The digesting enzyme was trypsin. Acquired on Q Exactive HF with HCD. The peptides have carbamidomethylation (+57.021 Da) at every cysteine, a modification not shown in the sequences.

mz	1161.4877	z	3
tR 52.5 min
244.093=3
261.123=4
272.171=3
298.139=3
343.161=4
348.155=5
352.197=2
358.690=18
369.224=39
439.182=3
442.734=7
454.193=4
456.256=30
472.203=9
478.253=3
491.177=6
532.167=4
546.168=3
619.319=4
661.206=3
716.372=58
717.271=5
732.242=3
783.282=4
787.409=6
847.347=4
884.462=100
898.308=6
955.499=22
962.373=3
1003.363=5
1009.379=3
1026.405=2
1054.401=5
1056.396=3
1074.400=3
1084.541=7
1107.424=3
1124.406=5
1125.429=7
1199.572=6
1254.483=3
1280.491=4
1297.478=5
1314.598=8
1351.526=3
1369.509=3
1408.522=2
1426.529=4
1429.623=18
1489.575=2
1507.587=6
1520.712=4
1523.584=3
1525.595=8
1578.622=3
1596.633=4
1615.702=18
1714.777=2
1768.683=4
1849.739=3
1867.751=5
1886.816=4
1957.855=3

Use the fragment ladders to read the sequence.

With a charge of 3+, the precursor at m/z 1161.4877 amounts to 3481.441 Da as a neutral molecule.

With water plus a proton (19.018) as the starting point, the y ladder from the C-terminus reads:
y2 272.171: +253.153 = a gap (could be P + R, in either order)
y3 369.224: +97.053 = P
y4 456.256: +87.032 = S
y5 619.319: +163.063 = Y
y6 716.372: +97.053 = P
y7 787.409: +71.037 = A
y8 884.462: +97.053 = P
y9 955.499: +71.037 = A
y10 1084.541: +129.042 = E
y11 1199.572: +115.031 = D
y12 1314.598: +115.026 = D
y13 1429.623: +115.025 = D
y14 1615.702: +186.079 = W
y15 1714.777: +99.075 = V
y17 1886.816: +172.039 = a gap (could be D + G, in either order)
y18 1957.855: +71.039 = A
Remaining mass between the last y ion and MH+: 1524.59 = residues not identified by this step

b ladder as read from the N-terminus, with a proton (1.007) as the base:
b(n) 343.161: +342.154 = residues not identified by this step
b(n) 472.203: +129.042 = E
b(n) 847.347: +375.144 = residues not identified by this step
b(n) 962.373: +115.026 = D
b(n) 1125.429: +163.056 = Y
b(n) 1254.483: +129.054 = E
b(n) 1369.509: +115.026 = D
b(n) 1426.529: +57.020 = G
b(n) 1525.595: +99.066 = V
b(n) 1596.633: +71.038 = A
b(n) 1768.683: +172.050 = a gap (could be D + G, in either order)
b(n) 1867.751: +99.068 = V

Result: [342.154 Da]E[375.144 Da]DYEDGVA[172.050 Da]VWDDDEAPAPYSP[253.153 Da], incomplete where a mass is shown.

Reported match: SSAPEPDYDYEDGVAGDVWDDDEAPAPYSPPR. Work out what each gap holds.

342.154 Da is SSAP, whose residues add up to 342.154.
375.144 Da is PDY, whose residues add up to 375.143.
172.050 Da is GD, whose residues add up to 172.048.
253.153 Da is PR, whose residues add up to 253.154.
Whole peptide: calculated 3481.438 Da, measured 3481.441.

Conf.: very high
Assignments: 244.093 = internal-AGD, 261.123 = internal-PY, 272.171 = y2, 298.139 = internal-APE, 343.161 = b4, 348.155 = internal-PYS, 352.197 = y3-NH3, 358.690 = y6^2, 369.224 = y3, 439.182 = internal-PEPD, 442.734 = y8^2, 454.193 = b5-H2O, 456.256 = y4, 472.203 = b5, 478.253 = y9^2, 491.177 = internal-PDYD, 532.167 = internal-WDDD, 619.319 = y5, 716.372 = y6, 717.271 = internal-PEPDYD, 783.282 = internal-PDYDYE, 787.409 = y7, 847.347 = b8, 884.462 = y8, 955.499 = y9, 962.373 = b9, 1084.541 = y10, 1107.424 = b10-H2O, 1125.429 = b10, 1199.572 = y11, 1254.483 = b11, 1314.598 = y12, 1369.509 = b12, 1408.522 = b13-H2O, 1426.529 = b13, 1429.623 = y13, 1507.587 = b14-H2O, 1525.595 = b14, 1578.622 = b15-H2O, 1596.633 = b15, 1615.702 = y14, 1714.777 = y15, 1768.683 = b17, 1849.739 = b18-H2O, 1867.751 = b18, 1886.816 = y17, 1957.855 = y18